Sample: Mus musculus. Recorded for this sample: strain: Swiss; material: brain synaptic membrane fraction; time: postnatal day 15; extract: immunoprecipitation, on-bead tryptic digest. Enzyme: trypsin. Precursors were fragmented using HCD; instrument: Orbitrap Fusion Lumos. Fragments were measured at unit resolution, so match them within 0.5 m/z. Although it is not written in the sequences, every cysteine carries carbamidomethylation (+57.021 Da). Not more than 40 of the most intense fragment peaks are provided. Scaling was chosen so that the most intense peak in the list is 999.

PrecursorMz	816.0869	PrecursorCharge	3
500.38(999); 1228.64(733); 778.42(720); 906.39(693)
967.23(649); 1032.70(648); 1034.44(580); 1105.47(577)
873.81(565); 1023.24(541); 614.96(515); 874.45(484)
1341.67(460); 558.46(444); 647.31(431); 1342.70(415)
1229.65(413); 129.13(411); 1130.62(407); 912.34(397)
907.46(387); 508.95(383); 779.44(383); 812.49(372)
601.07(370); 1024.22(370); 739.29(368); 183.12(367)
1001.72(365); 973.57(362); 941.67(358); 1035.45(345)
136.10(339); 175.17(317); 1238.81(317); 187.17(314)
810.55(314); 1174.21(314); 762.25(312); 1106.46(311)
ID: VSNTLESRLDLIAQQMM(ox)PEVR, probability 0.90 or VSNTLESRLDLIAQQM(ox)MPEVR, probability 0.10
Positional isomers that this scan does not fully resolve.
Elemental formula: C102H176N30O35S2
Precursor error: +1.3 ppm
Backbone bonds with an ion: 12 of 20
Source protein: V-type proton ATPase subunit E 1 (Atp6v1e1, P50518)
Protein positions: 192-212
Organism: Mus musculus
Observed mass: 2445.239 Da
Annotated peaks (best match):
y(4)	500.38
b(11)	1228.64
y(6)	778.42
y(7)	906.39
y(8)	1034.44
y(9)	1105.47
y(17) 2+	1023.24
b(11) 2+	614.96
b(12)	1341.67
b(10) 2+	558.46
y(5)	647.31
b(12) 13C	1342.70
b(11) 13C	1229.65
y(19) 2+	1130.62
y(7) 13C	907.46
y(6) 13C	779.44
y(8) 13C	1035.45
y(1)	175.17
b(2)	187.17
y(20) 2+	1174.21
y(9) 13C	1106.46